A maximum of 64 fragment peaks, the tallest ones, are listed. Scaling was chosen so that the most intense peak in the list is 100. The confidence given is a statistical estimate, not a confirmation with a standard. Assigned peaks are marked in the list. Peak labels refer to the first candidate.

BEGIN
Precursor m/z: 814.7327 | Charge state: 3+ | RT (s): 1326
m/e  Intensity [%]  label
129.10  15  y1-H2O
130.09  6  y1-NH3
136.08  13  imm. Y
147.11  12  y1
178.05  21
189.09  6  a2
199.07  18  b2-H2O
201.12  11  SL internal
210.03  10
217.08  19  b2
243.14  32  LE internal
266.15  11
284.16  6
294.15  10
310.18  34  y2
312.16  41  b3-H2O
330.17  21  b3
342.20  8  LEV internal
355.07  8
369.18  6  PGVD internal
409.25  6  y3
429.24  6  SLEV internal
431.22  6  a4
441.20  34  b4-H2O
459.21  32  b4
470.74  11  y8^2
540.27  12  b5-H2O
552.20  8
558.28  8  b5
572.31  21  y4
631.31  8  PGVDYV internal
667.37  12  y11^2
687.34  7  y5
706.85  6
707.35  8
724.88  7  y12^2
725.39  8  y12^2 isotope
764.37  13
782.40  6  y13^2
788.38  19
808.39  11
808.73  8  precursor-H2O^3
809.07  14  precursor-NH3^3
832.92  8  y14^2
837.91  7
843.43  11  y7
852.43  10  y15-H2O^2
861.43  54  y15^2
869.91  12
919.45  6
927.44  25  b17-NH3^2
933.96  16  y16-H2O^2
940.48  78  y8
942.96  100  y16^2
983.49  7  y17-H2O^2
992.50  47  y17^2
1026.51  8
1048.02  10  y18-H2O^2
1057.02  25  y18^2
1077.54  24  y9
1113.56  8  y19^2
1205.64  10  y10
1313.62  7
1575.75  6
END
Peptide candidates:
1. ESLEVYGTDDKKHPGVDYVYK | 0.99
Theoretical neutral mass: 2441.1751 Da | Precursor mass error: +0.5 ppm | Matched intensity: 83% | Bond coverage: 18 of 20 | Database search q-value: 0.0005

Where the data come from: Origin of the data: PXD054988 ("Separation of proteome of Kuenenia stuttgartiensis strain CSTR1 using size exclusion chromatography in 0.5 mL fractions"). The analysed material came from Candidatus Kuenenia stuttgartensis. Sample details: run type: fraction series; strain: CSTR1; material: cell extract; extract: size exclusion fraction F17 (0.5 mL); fraction: F17. The proteins underwent trypsin digestion. Spectra were recorded on Orbitrap Fusion using HCD fragmentation.